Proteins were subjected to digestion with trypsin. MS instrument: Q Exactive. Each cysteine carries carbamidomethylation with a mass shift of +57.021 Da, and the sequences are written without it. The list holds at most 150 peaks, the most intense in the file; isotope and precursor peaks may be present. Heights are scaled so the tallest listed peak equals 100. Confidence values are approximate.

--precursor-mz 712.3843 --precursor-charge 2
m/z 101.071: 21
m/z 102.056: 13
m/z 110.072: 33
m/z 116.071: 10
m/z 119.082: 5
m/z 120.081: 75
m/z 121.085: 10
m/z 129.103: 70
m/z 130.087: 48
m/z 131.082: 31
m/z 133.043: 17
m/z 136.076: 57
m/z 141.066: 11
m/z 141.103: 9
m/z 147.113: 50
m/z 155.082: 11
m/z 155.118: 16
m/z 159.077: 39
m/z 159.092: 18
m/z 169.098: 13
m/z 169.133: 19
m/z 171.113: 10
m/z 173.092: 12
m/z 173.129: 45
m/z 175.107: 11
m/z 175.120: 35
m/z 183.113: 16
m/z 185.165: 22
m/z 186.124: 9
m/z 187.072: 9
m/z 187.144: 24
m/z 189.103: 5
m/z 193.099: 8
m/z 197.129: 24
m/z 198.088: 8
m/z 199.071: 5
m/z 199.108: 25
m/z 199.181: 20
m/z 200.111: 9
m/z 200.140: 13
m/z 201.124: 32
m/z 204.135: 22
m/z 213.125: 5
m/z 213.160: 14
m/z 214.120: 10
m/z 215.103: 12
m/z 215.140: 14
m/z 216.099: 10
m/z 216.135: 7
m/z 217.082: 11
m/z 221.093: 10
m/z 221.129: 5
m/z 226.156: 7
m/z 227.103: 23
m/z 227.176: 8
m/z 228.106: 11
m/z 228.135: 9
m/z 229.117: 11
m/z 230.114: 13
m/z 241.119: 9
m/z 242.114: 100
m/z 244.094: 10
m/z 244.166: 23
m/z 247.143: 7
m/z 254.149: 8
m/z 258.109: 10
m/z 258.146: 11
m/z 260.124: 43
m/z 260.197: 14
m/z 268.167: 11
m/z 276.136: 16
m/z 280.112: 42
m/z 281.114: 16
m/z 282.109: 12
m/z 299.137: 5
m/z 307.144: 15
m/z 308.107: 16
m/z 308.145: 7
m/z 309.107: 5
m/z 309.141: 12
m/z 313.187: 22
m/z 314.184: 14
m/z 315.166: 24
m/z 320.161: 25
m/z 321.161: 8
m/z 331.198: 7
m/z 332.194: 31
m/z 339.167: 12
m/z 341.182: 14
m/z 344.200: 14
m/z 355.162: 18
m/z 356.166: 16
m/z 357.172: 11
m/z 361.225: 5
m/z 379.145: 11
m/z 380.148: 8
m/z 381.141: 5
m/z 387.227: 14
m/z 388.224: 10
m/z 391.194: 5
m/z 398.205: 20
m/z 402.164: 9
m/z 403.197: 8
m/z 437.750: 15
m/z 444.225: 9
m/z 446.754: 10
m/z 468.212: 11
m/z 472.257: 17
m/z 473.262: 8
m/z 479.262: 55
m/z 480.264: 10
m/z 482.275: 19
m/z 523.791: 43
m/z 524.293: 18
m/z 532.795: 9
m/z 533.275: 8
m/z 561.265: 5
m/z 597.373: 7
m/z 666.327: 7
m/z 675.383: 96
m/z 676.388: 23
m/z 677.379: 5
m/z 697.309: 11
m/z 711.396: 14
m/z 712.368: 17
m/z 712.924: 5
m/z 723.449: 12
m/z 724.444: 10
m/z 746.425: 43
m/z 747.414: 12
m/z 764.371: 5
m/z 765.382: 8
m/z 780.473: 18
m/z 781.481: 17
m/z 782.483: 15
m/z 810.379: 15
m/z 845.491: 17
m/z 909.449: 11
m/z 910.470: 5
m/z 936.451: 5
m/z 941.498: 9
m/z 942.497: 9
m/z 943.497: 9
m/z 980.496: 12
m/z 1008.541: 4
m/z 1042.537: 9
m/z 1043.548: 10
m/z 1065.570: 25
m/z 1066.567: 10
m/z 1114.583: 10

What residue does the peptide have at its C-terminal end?
Lysine (K)

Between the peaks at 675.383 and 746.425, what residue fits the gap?
The gap comes to 71.042. The residue that fits is alanine (A), residue mass 71.037.

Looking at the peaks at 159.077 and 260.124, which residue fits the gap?
The difference is 101.047, which corresponds to threonine (T), residue mass 101.048.

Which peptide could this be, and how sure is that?
SATVGYVAPVFQGK
Confidence: very strong
Alternative assignments: -

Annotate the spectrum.
y1 147.11
y2 204.14
y3 332.19
y4 479.26
y6 675.38
y7 746.43
y8 845.49
y10 1065.57
b2 159.08
b3 260.12
y1-H2O 129.10
y1-NH3 130.09
y2-H2O 186.12
y3-H2O 314.18
y3-NH3 315.17
b2-H2O 141.07
b3-H2O 242.11
b4-H2O 341.18
b5-H2O 398.21
b6-H2O 561.27
a2 131.08
int TVG 258.15
int VAP 268.17
int VGY 320.16
int PVF 344.20
int PVFQ 472.26
immonium Q 101.07
immonium F 120.08
immonium Y 136.08
immonium F isotope 121.09
int VGY isotope 321.16
int PVFQ isotope 473.26
y4 isotope 480.26
y6 isotope 676.39
y10 isotope 1066.57